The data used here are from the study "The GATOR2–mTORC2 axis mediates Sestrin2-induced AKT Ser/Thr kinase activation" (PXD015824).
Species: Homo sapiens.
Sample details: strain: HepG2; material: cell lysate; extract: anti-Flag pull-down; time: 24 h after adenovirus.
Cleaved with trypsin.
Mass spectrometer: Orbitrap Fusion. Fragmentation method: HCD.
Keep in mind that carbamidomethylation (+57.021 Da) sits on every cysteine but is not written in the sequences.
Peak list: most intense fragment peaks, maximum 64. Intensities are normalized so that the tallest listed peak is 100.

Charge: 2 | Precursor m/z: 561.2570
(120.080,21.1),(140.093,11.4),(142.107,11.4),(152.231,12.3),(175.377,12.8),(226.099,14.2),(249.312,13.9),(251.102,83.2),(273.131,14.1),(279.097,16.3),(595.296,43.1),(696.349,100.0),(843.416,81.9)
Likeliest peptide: DYFTSFWR (confidence 80%)
Measured neutral mass: 1120.499 Da
Peak assignments: {"immonium F": 120.08, "a2": 251.10, "b2": 279.10, "y4": 595.30, "y5": 696.35, "y6": 843.42}